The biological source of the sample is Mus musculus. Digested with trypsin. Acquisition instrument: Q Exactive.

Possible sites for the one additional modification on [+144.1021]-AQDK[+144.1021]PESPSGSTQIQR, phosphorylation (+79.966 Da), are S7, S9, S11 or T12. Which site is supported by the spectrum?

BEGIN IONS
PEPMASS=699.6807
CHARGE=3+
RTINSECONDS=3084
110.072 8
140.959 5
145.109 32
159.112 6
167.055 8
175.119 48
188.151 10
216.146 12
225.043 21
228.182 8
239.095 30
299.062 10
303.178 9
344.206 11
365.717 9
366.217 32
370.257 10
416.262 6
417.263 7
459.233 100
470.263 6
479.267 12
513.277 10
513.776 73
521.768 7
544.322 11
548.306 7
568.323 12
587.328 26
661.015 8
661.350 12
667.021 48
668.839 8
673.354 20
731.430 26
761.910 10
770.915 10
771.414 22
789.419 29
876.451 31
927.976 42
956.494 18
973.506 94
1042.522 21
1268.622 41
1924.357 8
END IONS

The site is S7, and the peptide is written [+144.1021]-AQDK[+144.1021]PES[+79.9663]PSGSTQIQR. Take y8 at 876.451 and y9 at 973.506: this evidence fits S7 and not S9. Modification at S7 explains y7 at 789.419, y8 at 876.451 and y9 at 973.506; modification at S11 does not. The ions y7 at 789.419, y8 at 876.451 and y9 at 973.506 fit S7 and not T12.

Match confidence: almost certain, 99%
Peak annotations: b3 at 459.233, y9 at 973.506, b7-H3PO4^2 at 513.776, p-H3PO4^3 at 667.021, y1 at 175.119, y12-H3PO4 at 1268.622, b4^2 at 366.217, tag ion at 145.109, y8 at 876.451, y7 at 789.419, b4 at 731.430, y7-H2O at 771.414, y10-H3PO4 at 1042.522, y9-NH3 at 956.494, b6^2 at 479.267, b1 at 216.146, b2 at 344.206, y4 at 544.322, a1 at 188.151, y13-H3PO4^2 at 770.915, int. K[+144.1021]P at 370.257, y2 at 303.178, y10-H3PO4^2 at 521.768, b6-H2O^2 at 470.263, y3 at 416.262